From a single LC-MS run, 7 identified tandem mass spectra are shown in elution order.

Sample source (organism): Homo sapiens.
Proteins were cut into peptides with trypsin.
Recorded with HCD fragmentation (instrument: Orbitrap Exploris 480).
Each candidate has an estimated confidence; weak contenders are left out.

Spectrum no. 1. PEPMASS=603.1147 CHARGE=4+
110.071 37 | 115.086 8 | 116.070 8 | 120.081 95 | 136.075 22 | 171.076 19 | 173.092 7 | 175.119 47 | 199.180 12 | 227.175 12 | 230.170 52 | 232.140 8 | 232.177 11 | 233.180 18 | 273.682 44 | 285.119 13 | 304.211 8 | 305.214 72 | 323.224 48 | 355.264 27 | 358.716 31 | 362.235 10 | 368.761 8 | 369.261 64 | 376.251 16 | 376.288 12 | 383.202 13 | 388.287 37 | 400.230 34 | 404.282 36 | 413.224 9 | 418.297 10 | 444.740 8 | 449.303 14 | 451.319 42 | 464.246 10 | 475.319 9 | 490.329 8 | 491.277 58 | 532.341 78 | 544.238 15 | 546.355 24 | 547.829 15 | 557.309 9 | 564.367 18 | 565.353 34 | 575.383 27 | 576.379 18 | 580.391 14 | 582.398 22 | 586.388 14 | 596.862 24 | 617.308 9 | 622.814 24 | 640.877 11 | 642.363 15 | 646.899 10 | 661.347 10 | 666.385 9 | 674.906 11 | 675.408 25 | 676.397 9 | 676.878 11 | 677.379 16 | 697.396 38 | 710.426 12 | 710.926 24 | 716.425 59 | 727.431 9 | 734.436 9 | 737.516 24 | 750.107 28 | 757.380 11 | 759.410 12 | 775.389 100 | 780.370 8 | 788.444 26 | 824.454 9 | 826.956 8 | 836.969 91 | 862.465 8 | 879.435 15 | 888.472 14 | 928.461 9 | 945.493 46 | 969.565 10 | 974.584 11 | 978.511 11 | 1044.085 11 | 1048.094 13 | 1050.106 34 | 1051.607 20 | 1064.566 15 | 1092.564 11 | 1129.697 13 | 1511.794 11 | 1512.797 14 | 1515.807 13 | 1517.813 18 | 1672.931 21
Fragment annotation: y1 +R = 175.119 | y2 +G = 232.140 | y4 +PA = 400.230 | y7 +PSI = 697.396 | y8 +K[TMTpro] = 1129.697 | y8^2 = 565.353 | y10^2 +SD = 666.385 | y12^2 +PF = 788.444 | y13 +P = 1672.931 | y13^2 = 836.969 | b1 +[TMTpro]-K[TMTpro] = 737.516 | b1^2 = 369.261 | b6^2 = 640.877 | y4-NH3 = 383.202 | internal PPFSD = 544.238 | F immonium = 120.081 | whole tag = 305.214
Likeliest peptide: [TMTpro]-K[TMTpro]PPFSDK[TMTpro]PSIPAGR
Reliability: high
Lower-ranked matches: none in contention
Modified residues: a TMTpro tag on the N-terminus, a TMTpro tag on K1 and a TMTpro tag on K7
Theoretical neutral mass: 2408.4362 Da
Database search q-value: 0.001

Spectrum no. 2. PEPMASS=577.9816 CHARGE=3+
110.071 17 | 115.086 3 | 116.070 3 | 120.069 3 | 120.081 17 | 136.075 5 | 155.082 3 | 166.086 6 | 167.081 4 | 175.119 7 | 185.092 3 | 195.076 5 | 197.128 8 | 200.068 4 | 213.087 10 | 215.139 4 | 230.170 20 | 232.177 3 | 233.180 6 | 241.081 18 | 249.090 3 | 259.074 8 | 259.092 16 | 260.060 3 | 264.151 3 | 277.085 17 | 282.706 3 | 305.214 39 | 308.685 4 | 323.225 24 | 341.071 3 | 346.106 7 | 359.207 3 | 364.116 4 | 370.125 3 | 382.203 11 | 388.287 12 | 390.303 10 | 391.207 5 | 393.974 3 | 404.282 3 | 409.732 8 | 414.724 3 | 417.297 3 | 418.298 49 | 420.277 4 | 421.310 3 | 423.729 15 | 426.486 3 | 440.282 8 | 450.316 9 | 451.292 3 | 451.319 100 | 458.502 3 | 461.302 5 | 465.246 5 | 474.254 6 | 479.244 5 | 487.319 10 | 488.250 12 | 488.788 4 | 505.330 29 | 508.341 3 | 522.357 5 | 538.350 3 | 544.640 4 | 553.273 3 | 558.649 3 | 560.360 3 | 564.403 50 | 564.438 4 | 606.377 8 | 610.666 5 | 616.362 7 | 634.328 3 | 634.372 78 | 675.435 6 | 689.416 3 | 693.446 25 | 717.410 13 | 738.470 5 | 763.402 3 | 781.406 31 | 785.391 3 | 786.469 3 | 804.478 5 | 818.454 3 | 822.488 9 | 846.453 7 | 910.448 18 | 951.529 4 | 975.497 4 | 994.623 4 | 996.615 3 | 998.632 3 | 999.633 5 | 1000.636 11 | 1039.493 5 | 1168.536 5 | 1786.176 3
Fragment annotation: y1 +K[TMTpro] = 451.319 | y2 +L = 564.403 | y2^2 = 282.706 | y3 +E = 693.446 | y4 +E = 822.488 | y5 +E = 951.529 | b1 +[TMTpro]-I = 418.298 | b2 +S = 505.330 | b3 +E = 634.372 | b4 +M[Oxidation] = 781.406 | b5 +E = 910.448 | b6 +E = 1039.493 | b7 +E = 1168.536 | y3-H2O = 675.435 | y4-H2O = 804.478 | b2-H2O = 487.319 | b3-H2O = 616.362 | b4-CH4SO = 717.410 | b4-H2O = 763.402 | b5-CH4SO = 846.453 | b6-CH4SO = 975.497 | a1 = 390.303 | a3 = 606.377 | internal EE-H2O = 241.081 | internal EM[Oxidation]-CO = 249.090 | internal EM[Oxidation]-H2O = 259.074 | internal EE = 259.092 | internal EM[Oxidation] = 277.085 | internal SEM[Oxidation]-H2O = 346.106 | internal SEM[Oxidation] = 364.116 | whole tag = 305.214
Likeliest peptide: [TMTpro]-ISEM[Oxidation]EEELK[TMTpro]
Reliability: high
Lower-ranked matches: none in contention
Modified residues: a TMTpro tag on the N-terminus, oxidation on M4 and a TMTpro tag on K9
Theoretical neutral mass: 1730.9257 Da
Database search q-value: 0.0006

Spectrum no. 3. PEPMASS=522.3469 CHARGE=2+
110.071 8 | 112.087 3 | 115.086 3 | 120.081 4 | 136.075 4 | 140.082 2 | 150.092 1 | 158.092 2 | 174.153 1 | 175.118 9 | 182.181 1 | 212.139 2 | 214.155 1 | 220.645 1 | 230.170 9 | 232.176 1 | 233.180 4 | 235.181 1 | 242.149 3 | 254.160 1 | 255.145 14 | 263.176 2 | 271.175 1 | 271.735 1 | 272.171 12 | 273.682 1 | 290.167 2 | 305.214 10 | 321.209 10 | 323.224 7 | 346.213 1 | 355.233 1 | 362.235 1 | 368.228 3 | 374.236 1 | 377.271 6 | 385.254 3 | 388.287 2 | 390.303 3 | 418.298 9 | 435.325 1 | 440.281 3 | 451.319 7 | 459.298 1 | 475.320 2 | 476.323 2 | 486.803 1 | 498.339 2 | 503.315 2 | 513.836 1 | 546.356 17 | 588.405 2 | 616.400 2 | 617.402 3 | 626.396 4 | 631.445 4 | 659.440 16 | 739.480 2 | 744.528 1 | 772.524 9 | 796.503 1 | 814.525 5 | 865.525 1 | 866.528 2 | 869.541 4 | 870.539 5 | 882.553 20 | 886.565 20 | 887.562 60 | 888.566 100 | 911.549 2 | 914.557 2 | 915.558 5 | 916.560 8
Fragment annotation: y1 +R = 175.118 | y2 +P = 272.171 | y3 +L = 385.254 | y4 +L = 498.339 | y6 +GA = 626.396 | b1 +[TMTpro]-L = 418.298 | b2 +G = 475.320 | b3 +A = 546.356 | b4 +L = 659.440 | b5 +L = 772.524 | y1-NH3 = 158.092 | y2-H2O = 254.160 | y2-NH3 = 255.145 | y3-NH3 = 368.228 | a1 = 390.303 | a4 = 631.445 | a5 = 744.528 | parent-NH3^2 = 513.836 | internal GAL = 242.149 | internal GALL = 355.233 | R-NH3 immonium = 112.087 | whole tag = 305.214
Likeliest peptide: [TMTpro]-LGALLPR
Reliability: high
Lower-ranked matches: none in contention
Modified residues: a TMTpro tag on the N-terminus
Theoretical neutral mass: 1042.6824 Da
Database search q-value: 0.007

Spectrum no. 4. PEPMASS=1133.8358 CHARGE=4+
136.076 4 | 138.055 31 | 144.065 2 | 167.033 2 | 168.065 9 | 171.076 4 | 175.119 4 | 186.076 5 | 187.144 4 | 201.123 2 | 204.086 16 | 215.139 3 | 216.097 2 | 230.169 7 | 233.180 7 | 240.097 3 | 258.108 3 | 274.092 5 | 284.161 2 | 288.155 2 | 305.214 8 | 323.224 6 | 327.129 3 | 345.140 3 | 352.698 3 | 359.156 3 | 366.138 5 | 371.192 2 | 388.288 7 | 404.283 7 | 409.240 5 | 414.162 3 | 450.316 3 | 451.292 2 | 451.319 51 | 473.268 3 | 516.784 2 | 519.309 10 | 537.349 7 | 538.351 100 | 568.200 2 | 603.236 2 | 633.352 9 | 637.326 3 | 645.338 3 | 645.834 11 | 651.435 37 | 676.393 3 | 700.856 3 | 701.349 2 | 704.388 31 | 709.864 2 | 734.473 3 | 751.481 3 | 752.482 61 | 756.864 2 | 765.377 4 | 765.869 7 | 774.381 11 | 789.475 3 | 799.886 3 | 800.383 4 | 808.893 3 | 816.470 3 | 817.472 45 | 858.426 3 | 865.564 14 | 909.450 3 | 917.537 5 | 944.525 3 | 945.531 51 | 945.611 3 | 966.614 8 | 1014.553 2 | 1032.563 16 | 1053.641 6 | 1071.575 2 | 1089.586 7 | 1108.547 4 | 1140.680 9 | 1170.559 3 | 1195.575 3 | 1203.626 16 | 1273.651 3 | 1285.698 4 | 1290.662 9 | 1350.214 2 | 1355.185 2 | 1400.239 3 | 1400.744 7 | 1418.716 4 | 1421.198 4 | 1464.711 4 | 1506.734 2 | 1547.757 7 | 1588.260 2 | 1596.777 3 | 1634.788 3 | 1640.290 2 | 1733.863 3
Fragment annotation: y1 +K[TMTpro] = 451.319 | y2 +S = 538.351 | y3 +L = 651.435 | y4 +T = 752.482 | y5 +L = 865.564 | y6 +T = 966.614 | y7 +S = 1053.641 | y8 +S = 1140.680 | y20^2 = 1400.239 | b1 +[TMTpro]-V = 404.283 | b2 +D = 519.309 | b3 +N = 633.352 | b4 +A = 704.388 | b5 +L = 817.472 | b6 +Q = 945.531 | b7 +S = 1032.563 | b8 +G = 1089.586 | b9 +N = 1203.626 | b10 +S = 1290.662 | b11 +Q = 1418.716 | b12 +E = 1547.757 | b13 +S = 1634.788 | b14 +V = 1733.863 | b21^2 = 1421.198 | b22^2 +S = 1464.711 | b24^2 +TY = 1596.777 | b25^2 +S = 1640.290 | y4-H2O = 734.473 | b7-H2O = 1014.553 | b8-H2O = 1071.575 | b20-NH3^2 = 1355.185 | b23-NH3^2 = 1506.734 | b24-NH3^2 = 1588.260 | a4 = 676.393 | a5 = 789.475 | a6 = 917.537 | internal TL-CO = 187.144 | internal VT = 201.123 | internal TL = 215.139 | internal QS = 216.097 | internal QE-H2O = 240.097 | internal QE = 258.108 | internal SVT = 288.155 | internal SQE-H2O = 327.129 | internal SQE = 345.140 | internal TEQ = 359.156 | Y immonium = 136.076 | whole tag = 305.214 | y20^2 M+1 = 1400.744
Likeliest peptide: [TMTpro]-VDNALQSGNSQESVTEQDSK[TMTpro]DSTYSLSSTLTLSK[TMTpro]
Reliability: high
Lower-ranked matches: none in contention
Modified residues: a TMTpro tag on the N-terminus, a TMTpro tag on K20 and a TMTpro tag on K34
Theoretical neutral mass: 4531.3235 Da
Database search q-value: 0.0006

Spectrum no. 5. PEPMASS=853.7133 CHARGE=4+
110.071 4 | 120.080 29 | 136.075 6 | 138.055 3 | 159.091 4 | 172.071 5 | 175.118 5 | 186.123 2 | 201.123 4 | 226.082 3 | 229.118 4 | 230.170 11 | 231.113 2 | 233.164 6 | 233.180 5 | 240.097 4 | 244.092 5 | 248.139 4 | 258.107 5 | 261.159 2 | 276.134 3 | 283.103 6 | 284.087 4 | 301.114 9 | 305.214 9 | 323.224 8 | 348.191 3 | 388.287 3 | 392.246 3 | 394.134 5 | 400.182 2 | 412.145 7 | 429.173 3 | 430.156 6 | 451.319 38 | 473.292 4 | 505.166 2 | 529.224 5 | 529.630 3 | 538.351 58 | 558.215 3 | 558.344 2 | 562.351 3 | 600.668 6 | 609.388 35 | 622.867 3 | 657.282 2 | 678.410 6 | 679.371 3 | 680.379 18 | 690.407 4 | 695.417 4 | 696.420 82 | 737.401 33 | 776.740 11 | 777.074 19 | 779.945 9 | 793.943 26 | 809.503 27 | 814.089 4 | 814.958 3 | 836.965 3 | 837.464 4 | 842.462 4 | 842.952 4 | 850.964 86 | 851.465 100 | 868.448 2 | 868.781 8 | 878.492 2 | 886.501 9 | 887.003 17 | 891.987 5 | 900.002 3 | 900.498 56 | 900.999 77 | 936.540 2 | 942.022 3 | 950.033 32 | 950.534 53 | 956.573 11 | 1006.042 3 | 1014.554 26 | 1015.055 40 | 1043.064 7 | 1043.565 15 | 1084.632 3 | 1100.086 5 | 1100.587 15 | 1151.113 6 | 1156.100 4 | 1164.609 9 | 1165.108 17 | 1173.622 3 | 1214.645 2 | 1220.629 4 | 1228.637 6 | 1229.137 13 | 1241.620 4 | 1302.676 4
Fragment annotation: y1 +K[TMTpro] = 451.319 | y2 +S = 538.351 | y3 +A = 609.388 | y4 +S = 696.420 | y5 +I = 809.503 | y6 +F = 956.573 | y7 +Q = 1084.632 | b1 +[TMTpro]-S = 392.246 | b3 +GI = 562.351 | b4 +Q = 690.407 | b6^2 +VR = 473.292 | b8^2 +LG = 558.344 | b9^2 +E = 622.867 | b10^2 +D = 680.379 | b11^2 +N = 737.401 | b12^2 +I = 793.943 | b13^2 +N = 850.964 | b14^2 +V = 900.498 | b15^2 +V = 950.033 | b16^2 +E = 1014.554 | b17^2 +G = 1043.064 | b18^2 +N = 1100.086 | b19^2 +E = 1164.609 | b20^2 +Q = 1228.637 | y4-H2O = 678.410 | b14-NH3^2 = 891.987 | b16-NH3^2 = 1006.042 | b19-NH3^2 = 1156.100 | internal GN = 172.071 | internal IS = 201.123 | internal NE-H2O = 226.082 | internal VE = 229.118 | internal FI-CO = 233.164 | internal EQ-H2O = 240.097 | internal NE = 244.092 | internal QF-CO = 248.139 | internal EQ = 258.107 | internal FI = 261.159 | internal QF = 276.134 | internal EGN-H2O = 283.103 | internal EGN = 301.114 | internal FIS = 348.191 | internal VEGN = 400.182 | internal GNEQ = 429.173 | internal EGNE = 430.156 | F immonium = 120.080 | whole tag = 305.214 | b13^2 M+1 = 851.465 | b14^2 M+1 = 900.999 | b15^2 M+1 = 950.534 | b16^2 M+1 = 1015.055 | b17^2 M+1 = 1043.565 | b19^2 M+1 = 1165.108 | b20^2 M+1 = 1229.137
Likeliest peptide: [TMTpro]-SGIQVRLGEDNINVVEGNEQFISASK[TMTpro]
Reliability: high
Lower-ranked matches: none in contention
Modified residues: a TMTpro tag on the N-terminus and a TMTpro tag on K26
Theoretical neutral mass: 3410.8291 Da
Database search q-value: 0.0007

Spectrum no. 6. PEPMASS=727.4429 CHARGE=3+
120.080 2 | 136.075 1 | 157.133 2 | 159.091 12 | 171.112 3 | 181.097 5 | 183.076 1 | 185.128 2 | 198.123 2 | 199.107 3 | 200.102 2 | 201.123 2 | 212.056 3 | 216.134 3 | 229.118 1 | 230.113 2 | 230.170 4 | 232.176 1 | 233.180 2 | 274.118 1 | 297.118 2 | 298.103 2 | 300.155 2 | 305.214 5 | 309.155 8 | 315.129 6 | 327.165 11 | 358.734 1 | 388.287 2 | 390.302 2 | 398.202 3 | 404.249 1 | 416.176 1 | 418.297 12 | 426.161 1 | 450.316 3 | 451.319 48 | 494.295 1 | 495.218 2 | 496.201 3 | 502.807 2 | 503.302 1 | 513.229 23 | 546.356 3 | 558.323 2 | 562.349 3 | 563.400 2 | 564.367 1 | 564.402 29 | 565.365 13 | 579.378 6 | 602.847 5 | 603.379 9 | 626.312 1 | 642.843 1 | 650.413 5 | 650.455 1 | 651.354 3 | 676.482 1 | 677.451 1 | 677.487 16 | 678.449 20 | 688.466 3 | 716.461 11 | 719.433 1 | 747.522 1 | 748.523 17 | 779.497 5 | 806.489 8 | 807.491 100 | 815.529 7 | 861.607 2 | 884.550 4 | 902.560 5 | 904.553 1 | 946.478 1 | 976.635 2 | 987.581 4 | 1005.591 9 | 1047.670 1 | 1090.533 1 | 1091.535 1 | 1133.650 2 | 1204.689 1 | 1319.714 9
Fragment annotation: y1 +K[TMTpro] = 451.319 | y2 +L = 564.402 | y3 +L = 677.487 | y4 +A = 748.523 | y5 +I = 861.607 | y6 +D = 976.635 | y7 +A = 1047.670 | b1 +[TMTpro]-L = 418.297 | b2 +F = 565.365 | b3 +L = 678.449 | b4 +E = 807.491 | b6 +PT = 1005.591 | b7 +Q = 1133.650 | b8 +A = 1204.689 | b9 +D = 1319.714 | b6-H2O = 987.581 | a1 = 390.302 | a3 = 650.455 | a4 = 779.497 | internal IA-CO = 157.133 | internal PT-CO = 171.112 | internal PT-H2O = 181.097 | internal IA = 185.128 | internal PT = 199.107 | internal QA = 200.102 | internal DI-CO = 201.123 | internal DI = 229.118 | internal TQ = 230.113 | internal ADI = 300.155 | internal PTQ-H2O = 309.155 | internal QAD = 315.129 | internal PTQ = 327.165 | internal PTQA = 398.202 | internal TQAD = 416.176 | internal PTQAD = 513.229 | internal PTQADI = 626.312 | F immonium = 120.080 | whole tag = 305.214
Likeliest peptide: [TMTpro]-LFLEPTQADIALLK[TMTpro]
Reliability: high
Lower-ranked matches: none in contention
Modified residues: a TMTpro tag on the N-terminus and a TMTpro tag on K14
Theoretical neutral mass: 2179.3113 Da
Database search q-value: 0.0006

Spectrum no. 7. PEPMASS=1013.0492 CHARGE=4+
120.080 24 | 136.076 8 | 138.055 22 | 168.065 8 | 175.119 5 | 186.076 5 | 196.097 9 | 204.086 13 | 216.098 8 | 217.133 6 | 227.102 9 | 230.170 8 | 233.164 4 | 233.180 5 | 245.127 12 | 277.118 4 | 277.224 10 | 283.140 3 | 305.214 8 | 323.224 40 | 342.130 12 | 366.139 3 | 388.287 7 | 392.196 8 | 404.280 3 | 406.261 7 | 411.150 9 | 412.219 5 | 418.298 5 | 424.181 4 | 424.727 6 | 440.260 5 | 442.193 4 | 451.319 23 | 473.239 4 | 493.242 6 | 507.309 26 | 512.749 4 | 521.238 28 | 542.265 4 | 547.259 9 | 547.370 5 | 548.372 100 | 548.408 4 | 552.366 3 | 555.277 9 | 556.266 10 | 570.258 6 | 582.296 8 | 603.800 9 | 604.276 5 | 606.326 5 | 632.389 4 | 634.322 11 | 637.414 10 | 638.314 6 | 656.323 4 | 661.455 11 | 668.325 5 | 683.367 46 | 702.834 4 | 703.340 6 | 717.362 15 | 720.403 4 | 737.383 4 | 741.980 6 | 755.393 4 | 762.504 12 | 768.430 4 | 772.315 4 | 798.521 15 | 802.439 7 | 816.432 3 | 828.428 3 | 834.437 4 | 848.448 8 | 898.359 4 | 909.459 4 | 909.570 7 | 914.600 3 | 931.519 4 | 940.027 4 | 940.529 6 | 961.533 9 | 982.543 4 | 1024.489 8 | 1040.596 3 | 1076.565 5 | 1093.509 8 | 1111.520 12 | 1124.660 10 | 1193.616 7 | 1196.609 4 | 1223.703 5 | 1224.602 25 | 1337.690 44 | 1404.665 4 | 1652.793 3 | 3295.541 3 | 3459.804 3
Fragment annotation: y1 +K[TMTpro] = 451.319 | y2 +P = 548.372 | y3 +L = 661.455 | y4 +T = 762.504 | y5 +F = 909.570 | y7 +SQ = 1124.660 | y14^2 = 940.027 | b3 +[TMTpro]-YSQ = 683.367 | b5 +PE = 909.459 | b6 +D = 1024.489 | b7 +S = 1111.520 | b8 +L = 1224.602 | b9 +I = 1337.690 | y14-NH3^2 = 931.519 | b7-H2O = 1093.509 | a8 = 1196.609 | internal PED = 342.130 | internal PFF = 392.196 | internal SQPE = 442.193 | internal PFFE = 521.238 | internal PESQL = 555.277 | internal PFFEI = 634.322 | internal PESQLT = 656.323 | F immonium = 120.080 | Y immonium = 136.076 | whole tag = 305.214 | y14^2 M+1 = 940.529
Likeliest peptide: [TMTpro]-YSQPEDSLIPFFEITVPESQLTVSQFTLPK[TMTpro]
Reliability: fairly high
Lower-ranked matches: none in contention
Modified residues: a TMTpro tag on the N-terminus and a TMTpro tag on K30
Theoretical neutral mass: 4048.1582 Da
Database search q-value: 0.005